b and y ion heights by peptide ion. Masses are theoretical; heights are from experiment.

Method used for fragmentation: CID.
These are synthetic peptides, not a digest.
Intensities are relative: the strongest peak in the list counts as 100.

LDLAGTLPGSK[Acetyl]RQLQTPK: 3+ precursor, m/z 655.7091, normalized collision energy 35
229.118 6 b2
342.202 11 b3
413.239 12 b4
470.261 2 b5
571.309 4 b6
592.841 1 y10^2+
641.367 34 y11^2+
684.393 7 b7
697.909 23 y12^2+
748.433 20 y13^2+
776.944 100 y14^2+
812.462 50 y15^2+
861.481 3 b16^2+
869.005 49 y16^2+
870.516 4 y7
910.007 1 b17^2+
926.518 9 y17^2+

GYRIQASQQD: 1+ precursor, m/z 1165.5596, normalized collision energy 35
377.193 5 b3
490.277 5 b4
618.336 4 b5
689.373 4 b6
776.405 7 b7
789.374 5 y7
904.464 23 b8
945.475 13 y8
1032.522 100 b9
1108.538 3 y9

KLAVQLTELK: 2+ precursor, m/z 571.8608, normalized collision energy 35
242.186 11 b2
260.197 34 y2
313.223 4 b3
389.239 4 y3
412.292 11 b4
490.287 11 y4
507.813 2 y9^2+
540.350 4 b5
603.371 15 y5
653.434 6 b6
731.430 28 y6
754.482 5 b7
830.498 27 y7
883.525 67 b8
901.535 100 y8
996.609 22 b9
1014.619 71 y9

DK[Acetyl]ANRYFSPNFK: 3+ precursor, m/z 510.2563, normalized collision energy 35
253.142 2 y4^2+
286.140 13 b2
294.181 2 y2
296.658 2 y5^2+
314.164 3 b5^2+
357.177 4 b3
370.192 1 y6^2+
395.696 4 b6^2+
451.724 2 y7^2+
469.230 7 b7^2+
505.277 7 y4
529.775 3 y8^2+
586.796 19 y9^2+
592.309 18 y5
618.294 2 b10^2+
622.315 100 y10^2+
627.321 3 b5
739.377 9 y6
790.384 3 b6
902.441 2 y7

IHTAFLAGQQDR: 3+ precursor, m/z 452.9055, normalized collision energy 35
273.635 23 y4^2+
290.146 23 y2
302.146 85 y5^2+
337.664 77 y6^2+
342.197 31 b6^2+
377.716 85 b7^2+
394.206 15 y7^2+
406.227 69 b8^2+
418.204 62 y3
470.256 31 b9^2+
503.259 85 y9^2+
534.285 23 b10^2+
546.263 62 y4
570.303 38 b5
591.799 8 b11^2+
603.284 100 y5
674.322 31 y6
683.388 54 b6
754.425 46 b7

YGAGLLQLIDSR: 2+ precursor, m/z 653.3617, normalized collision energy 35
221.092 5 b2
262.151 45 y2
292.129 3 b3
349.151 4 b4
377.178 30 y3
422.748 1 y7^2+
462.235 19 b5
479.290 1 y8^2+
490.262 31 y4
543.319 11 y10^2+
571.830 5 y11^2+
575.319 23 b6
603.346 42 y5
703.377 13 b7
731.405 73 y6
816.461 19 b8
844.489 100 y7
929.545 23 b9
957.573 11 y8
1014.594 22 y9
1044.572 50 b10
1085.631 4 y10
1131.604 2 b11
1142.653 2 y11

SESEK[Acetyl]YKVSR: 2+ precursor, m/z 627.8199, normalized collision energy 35
217.082 5 b2
262.151 13 y2
302.135 3 b5^2+
361.219 17 y3
411.745 12 y6^2+
433.157 2 b4
476.267 6 y7^2+
489.314 19 y4
497.248 2 b8^2+
519.783 100 y8^2+
540.764 1 b9^2+
584.304 9 y9^2+
603.262 5 b5
652.378 27 y5
766.325 3 b6
822.483 19 y6
894.420 2 b7
951.526 8 y7
993.489 12 b8
1038.558 17 y8
1080.521 5 b9

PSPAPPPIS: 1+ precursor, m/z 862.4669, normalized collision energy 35
316.187 3 y3
413.239 16 y4
450.235 2 b5
510.292 100 y5
547.287 1 b6
678.382 8 y7
757.424 15 b8

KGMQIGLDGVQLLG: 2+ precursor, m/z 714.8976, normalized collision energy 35
302.207 1 y3
430.266 4 y4
445.223 3 b4
529.334 2 y5
558.307 5 b5
564.298 7 b11^2+
586.356 3 y6
615.328 4 b6
620.840 61 b12^2+
677.382 100 b13^2+
701.383 5 y7
728.412 3 b7
843.439 2 b8
871.488 4 y9
900.461 2 b9
984.572 2 y10
999.529 6 b10
1112.631 2 y11
1127.588 6 b11
1240.672 4 b12

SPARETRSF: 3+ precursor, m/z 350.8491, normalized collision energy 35
185.092 4 b2
321.664 100 b6^2+
398.209 2 y6^2+
433.728 53 y7^2+
482.254 43 y8^2+

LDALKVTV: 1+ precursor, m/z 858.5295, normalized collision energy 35
300.155 8 b3
413.239 6 b4
541.334 34 b5
640.403 100 b6
741.451 42 b7